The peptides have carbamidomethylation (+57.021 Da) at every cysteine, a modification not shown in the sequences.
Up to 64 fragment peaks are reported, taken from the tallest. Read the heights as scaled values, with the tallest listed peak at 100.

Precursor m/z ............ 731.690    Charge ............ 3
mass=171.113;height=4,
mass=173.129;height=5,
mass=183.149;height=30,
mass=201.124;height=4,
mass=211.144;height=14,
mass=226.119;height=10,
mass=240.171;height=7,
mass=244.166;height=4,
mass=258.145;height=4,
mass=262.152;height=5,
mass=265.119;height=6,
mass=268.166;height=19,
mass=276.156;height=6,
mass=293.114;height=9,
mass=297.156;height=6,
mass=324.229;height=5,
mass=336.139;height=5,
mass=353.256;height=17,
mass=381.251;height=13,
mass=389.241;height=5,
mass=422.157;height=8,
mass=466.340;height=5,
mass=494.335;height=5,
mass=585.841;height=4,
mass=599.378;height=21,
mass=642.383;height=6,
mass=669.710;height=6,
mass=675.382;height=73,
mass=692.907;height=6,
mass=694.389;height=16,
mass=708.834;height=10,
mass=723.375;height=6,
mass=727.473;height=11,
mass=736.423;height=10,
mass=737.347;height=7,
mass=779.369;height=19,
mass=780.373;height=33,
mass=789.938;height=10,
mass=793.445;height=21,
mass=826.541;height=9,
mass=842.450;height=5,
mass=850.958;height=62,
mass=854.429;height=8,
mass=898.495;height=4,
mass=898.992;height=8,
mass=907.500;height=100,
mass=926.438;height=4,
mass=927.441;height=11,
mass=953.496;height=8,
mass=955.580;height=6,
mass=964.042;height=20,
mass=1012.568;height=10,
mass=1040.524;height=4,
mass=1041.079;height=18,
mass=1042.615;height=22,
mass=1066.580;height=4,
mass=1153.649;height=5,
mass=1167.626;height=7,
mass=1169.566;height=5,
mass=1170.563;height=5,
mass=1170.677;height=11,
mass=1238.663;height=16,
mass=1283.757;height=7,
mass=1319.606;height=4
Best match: GMFLISAGPPEMYEVHTASR
Match probability: 90%
PTMs: none; Formula: C97H149N25O29S2; Bond coverage: 5 of 19; Species: Cricetulus griseus; Precursor neutral mass: 2192.048 Da
Interpreted peaks: [(262.152, "y2+"), (336.139, "b3+"), (708.834, "y12++"), (737.347, "y13++"), (953.496, "b10-H2O+"), (1319.606, "y11+")]
Likely also present: IGPILDNSTLQSEVKPILEK, 3+, precursor 732.08. Ions: b2+ 171.113, b3+ 268.166, y2+ 276.156, b4+ 381.251, y3+ 389.241, b5+ 494.335, y5+ 599.378, y6+ 727.473, y7+ 826.541, y8+ 955.580, y9+ 1042.615, y10+ 1170.677, y11+ 1283.757

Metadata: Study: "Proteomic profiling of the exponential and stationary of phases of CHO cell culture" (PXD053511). Sample organism: Cricetulus griseus. Experimental condition: strain: CHO-K1GS (non-antibody producing); material: cell pellet; medium: CD FortiCHO with 4 mM L-glutamine; treatment: cycloheximide before harvest; dose: 100 µg/ml for 5 min; time: 96 h (exponential phase). Digestion protease: trypsin. Spectra were recorded on Orbitrap Eclipse using HCD fragmentation.